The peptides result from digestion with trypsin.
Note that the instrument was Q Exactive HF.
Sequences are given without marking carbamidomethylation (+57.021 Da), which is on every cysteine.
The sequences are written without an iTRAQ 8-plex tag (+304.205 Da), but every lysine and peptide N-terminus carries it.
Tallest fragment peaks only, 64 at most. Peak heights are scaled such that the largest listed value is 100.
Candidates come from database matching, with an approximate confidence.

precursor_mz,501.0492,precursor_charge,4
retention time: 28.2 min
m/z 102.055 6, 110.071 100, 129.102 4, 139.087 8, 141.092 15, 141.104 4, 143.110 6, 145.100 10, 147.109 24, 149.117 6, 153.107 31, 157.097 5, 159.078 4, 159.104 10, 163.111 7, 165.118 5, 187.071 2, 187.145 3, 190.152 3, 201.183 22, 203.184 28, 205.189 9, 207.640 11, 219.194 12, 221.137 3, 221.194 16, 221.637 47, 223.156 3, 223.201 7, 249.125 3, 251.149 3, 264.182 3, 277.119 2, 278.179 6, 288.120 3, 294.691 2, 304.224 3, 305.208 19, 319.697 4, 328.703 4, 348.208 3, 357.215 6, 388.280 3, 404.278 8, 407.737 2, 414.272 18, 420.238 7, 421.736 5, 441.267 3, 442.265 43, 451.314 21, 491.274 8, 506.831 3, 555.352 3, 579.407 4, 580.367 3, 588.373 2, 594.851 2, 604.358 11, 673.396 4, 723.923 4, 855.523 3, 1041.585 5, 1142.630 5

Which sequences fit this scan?
HLTGEFEKK [99%]

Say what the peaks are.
[(110.071, "Imm-H"), (221.637, "b1²⁺"), (442.265, "b1"), (451.314, "y1"), (305.208, "intact tag"), (414.272, "a1"), (278.179, "b2²⁺"), (102.055, "Imm-E"), (357.215, "b4²⁺"), (421.736, "b5²⁺"), (723.923, "y7²⁺"), (328.703, "b3²⁺"), (319.697, "b3-H2O²⁺"), (673.396, "y6²⁺"), (506.831, "y3²⁺"), (580.367, "y4²⁺"), (348.208, "b4-H2O²⁺"), (555.352, "b2"), (187.071, "GE internal")]

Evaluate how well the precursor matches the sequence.
The deviation from the calculated m/z of 501.0528 is -7.3 ppm.